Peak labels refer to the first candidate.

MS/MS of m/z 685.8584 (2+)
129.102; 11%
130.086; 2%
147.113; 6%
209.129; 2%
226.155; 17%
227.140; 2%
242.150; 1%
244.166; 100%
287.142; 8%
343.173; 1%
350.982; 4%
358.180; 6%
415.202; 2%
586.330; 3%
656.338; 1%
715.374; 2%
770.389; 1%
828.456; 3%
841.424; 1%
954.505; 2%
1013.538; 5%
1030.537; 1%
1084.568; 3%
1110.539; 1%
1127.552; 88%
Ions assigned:
- y1-18, 129.102
- y1-17, 130.086
- y1, 147.113
- y2-18, 226.155
- y2-17, 227.140
- int(QL), 242.150
- y2, 244.166
- b2, 287.142
- int(ARD), 343.173
- b3, 358.180
- b4, 415.202
- y5, 586.330
- b6, 656.338
- y6, 715.374
- y7, 828.456
- y9, 1013.538
- y10, 1084.568
- b10, 1127.552
Candidate: (+42.01)-MLAGQLEARDPK
Confidence in the match: very high
Alternatives: -
Monoisotopic mass: 1369.7024 Da
Precursor mass error: -0.1 ppm
Explained intensity: 95%
Backbone bonds with an ion: 8 of 11
Protein match: T-complex protein 10A homolog 1 (TCP10L, Q8TDR4)
Protein's organism: Homo sapiens
Measured neutral mass: 1369.702 Da

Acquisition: Sample species: Homo sapiens. Peptides were produced with trypsin as the protease. Tandem mass spectra were obtained by HCD.